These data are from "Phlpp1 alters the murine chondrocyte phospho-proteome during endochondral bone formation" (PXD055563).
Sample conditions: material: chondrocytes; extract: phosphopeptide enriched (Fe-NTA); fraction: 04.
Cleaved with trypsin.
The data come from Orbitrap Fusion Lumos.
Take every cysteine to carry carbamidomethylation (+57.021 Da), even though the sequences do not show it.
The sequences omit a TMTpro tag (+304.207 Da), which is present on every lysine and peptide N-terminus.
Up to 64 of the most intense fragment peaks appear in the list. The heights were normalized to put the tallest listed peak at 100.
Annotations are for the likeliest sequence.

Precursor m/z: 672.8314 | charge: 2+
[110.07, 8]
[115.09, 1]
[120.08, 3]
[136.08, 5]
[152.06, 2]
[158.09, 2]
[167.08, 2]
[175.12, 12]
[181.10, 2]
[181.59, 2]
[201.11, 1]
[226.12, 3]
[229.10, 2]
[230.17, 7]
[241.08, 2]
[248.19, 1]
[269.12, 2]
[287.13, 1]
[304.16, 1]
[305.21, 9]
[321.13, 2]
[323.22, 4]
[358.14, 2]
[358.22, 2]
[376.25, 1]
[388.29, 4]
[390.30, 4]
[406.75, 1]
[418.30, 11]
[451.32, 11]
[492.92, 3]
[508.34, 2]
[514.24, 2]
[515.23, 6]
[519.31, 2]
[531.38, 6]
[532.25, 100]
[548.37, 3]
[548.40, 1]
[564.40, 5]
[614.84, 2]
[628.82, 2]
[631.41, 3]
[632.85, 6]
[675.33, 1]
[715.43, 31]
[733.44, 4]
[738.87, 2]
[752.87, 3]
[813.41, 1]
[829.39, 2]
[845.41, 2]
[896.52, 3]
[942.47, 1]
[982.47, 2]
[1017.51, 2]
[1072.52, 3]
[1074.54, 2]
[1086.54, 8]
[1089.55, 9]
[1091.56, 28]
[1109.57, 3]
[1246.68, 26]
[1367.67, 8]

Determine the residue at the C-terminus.
Arginine, written R.

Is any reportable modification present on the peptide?
Yes, specifically phosphorylation on S3.

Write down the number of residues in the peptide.
Number of residues: 8.

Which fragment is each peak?
158.09 is y1-NH3, 175.12 is y1, 201.11 is int PM-CO, 229.10 is int PM, 287.13 is y2-NH3, 304.16 is y2, 305.21 is intact tag, 358.14 is int PME, 390.30 is a1, 418.30 is b1, 514.24 is y4-H2O, 515.23 is y4-NH3, 531.38 is b2, 532.25 is y4, 715.43 is b4-H3PO4, 813.41 is b4, 829.39 is y7-H3PO4

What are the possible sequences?
#1 LIS[+79.9663]DPMER (0.99)

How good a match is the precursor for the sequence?
The calculated value is m/z 672.8313, and the resulting error is +0.1 ppm.

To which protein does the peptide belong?
Zinc finger CCCH domain-containing protein 13 (Zc3h13, E9Q784), residues 1425 to 1432.

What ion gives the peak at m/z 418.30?
The identity of the m/z 418.30 peak is b1: the first residue (L), charge 1+.